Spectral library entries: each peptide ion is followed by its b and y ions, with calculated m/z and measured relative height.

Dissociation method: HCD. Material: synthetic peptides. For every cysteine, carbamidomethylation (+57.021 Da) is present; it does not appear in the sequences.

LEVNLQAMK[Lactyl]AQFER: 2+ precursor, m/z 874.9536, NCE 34
(175.12) 22 y1
(243.13) 63 b2
(304.16) 6 y2
(342.20) 11 b3
(451.23) 13 y3
(456.25) 14 b4
(569.33) 8 b5
(579.29) 14 y4
(650.33) 37 y5
(697.39) 1 b6
(768.43) 2 b7
(850.44) 34 y6
(981.48) 56 y7
(1052.52) 100 y8
(1180.58) 92 y9
(1293.66) 32 y10
(1407.70) 35 y11
(1506.77) 12 y12

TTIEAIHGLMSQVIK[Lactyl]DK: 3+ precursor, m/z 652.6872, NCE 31
(147.11) 11 y1
(203.10) 100 b2
(262.14) 28 y2
(288.17) 2 y4++
(316.19) 7 b3
(337.71) 8 y5++
(412.22) 11 b8++
(462.26) 76 y3
(567.32) 5 y9++
(575.34) 62 y4
(664.36) 16 y11++
(674.41) 30 y5
(720.90) 24 y12++
(756.42) 15 y13++
(766.41) 2 b7
(802.47) 13 y6
(820.94) 36 y14++
(823.43) 1 b8
(877.48) 89 y15++
(889.50) 42 y7
(936.51) 15 b9
(1020.54) 20 y8
(1067.56) 2 b10
(1133.62) 6 y9
(1154.59) 8 b11
(1190.64) 61 y10
(1282.65) 3 b12
(1327.70) 15 y11
(1640.87) 6 y14

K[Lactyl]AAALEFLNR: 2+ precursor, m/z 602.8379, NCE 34
(175.12) 9 y1
(272.16) 23 b2
(289.16) 4 y2
(343.20) 45 b3
(396.22) 1 y6++
(402.25) 5 y3
(414.23) 7 b4
(527.32) 1 b5
(549.31) 19 y4
(656.36) 1 b6
(678.36) 24 y5
(791.44) 34 y6
(803.43) 1 b7
(862.48) 40 y7
(933.52) 100 y8
(1004.55) 41 y9

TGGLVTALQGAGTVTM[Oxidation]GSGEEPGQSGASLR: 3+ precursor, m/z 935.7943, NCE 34
(159.08) 4 b2
(175.12) 15 y1
(216.10) 13 b3
(288.20) 7 y2
(329.18) 16 b4
(375.24) 8 y3
(428.25) 6 b5
(436.73) 15 y9++
(503.29) 6 y5
(529.30) 3 b6
(590.33) 12 y6
(600.34) 6 b7
(713.42) 5 b8
(775.41) 9 y8
(841.48) 4 b9
(872.46) 100 y9
(1001.50) 20 y10
(1130.54) 5 y11
(1187.57) 13 y12
(1274.60) 6 y13
(1331.62) 16 y14
(1478.65) 4 y15
(1579.70) 5 y16

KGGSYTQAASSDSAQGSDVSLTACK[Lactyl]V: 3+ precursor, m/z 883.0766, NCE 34
(118.09) 4 y1
(318.20) 100 y2
(397.20) 10 b8++
(432.71) 5 b9++
(476.23) 7 b10++
(493.24) 23 b5
(594.29) 22 b6
(620.78) 16 b13++
(720.32) 6 b15++
(722.35) 43 b7
(748.83) 14 b16++
(793.38) 70 b8
(849.86) 8 b18++
(864.42) 91 b9
(951.45) 41 b10
(1038.49) 24 b11
(1153.51) 34 b12
(1240.54) 24 b13
(1311.58) 52 b14
(1439.64) 19 b15
(1496.66) 7 b16
(1698.72) 8 b18

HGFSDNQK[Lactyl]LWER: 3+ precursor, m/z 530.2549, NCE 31
(175.12) 58 y1
(195.09) 22 b2
(215.10) 5 b4++
(245.62) 4 y3++
(302.17) 24 y4++
(304.16) 31 y2
(329.63) 3 b6++
(342.16) 22 b3
(393.66) 1 b7++
(429.19) 11 b4
(490.24) 100 y3
(493.72) 24 b8++
(544.22) 29 b5
(550.26) 5 b9++
(603.32) 98 y4
(643.30) 4 b10++
(658.26) 16 b6
(707.82) 2 b11++
(786.32) 39 b7
(803.44) 46 y5
(931.50) 2 y6
(986.43) 14 b8
(1099.52) 4 b9
(1160.57) 1 y8

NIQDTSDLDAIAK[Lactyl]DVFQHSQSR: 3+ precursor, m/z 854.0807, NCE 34
(175.12) 14 y1
(228.13) 33 b2
(262.15) 10 y2
(307.65) 1 y5++
(356.19) 13 b3
(390.21) 9 y3
(445.22) 2 y7++
(471.22) 3 b4
(477.24) 37 y4
(494.75) 2 y8++
(552.27) 3 y9++
(572.27) 2 b5
(614.30) 47 y5
(652.32) 6 y10++
(687.84) 18 y11++
(742.36) 31 y6
(744.38) 10 y12++
(779.90) 15 y13++
(836.41) 2 b15++
(837.42) 13 y14++
(889.43) 49 y7
(893.96) 12 y15++
(951.47) 7 y16++
(988.50) 34 y8
(994.99) 10 y17++
(1045.51) 6 y18++
(1103.02) 8 y19++
(1103.52) 66 y9
(1150.05) 4 b20++
(1167.05) 5 y20++
(1303.64) 47 y10
(1374.68) 100 y11
(1487.76) 23 y12
(1558.80) 16 y13
(1673.82) 14 y14
(1786.91) 2 y15

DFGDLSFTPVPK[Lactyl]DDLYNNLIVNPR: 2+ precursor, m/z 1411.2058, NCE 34
(175.12) 28 y1
(263.10) 34 b2
(272.17) 76 y2
(320.12) 61 b3
(386.21) 66 y3
(435.15) 57 b4
(485.28) 48 y4
(548.24) 18 b5
(598.37) 26 y5
(635.27) 12 b6
(711.45) 17 y6
(782.34) 8 b7
(825.49) 19 y7
(871.96) 9 y14++
(939.54) 28 y8
(1102.60) 14 y9
(1215.68) 44 y10
(1330.71) 29 y11
(1445.74) 16 y12
(1742.91) 100 y14
(1939.03) 45 y16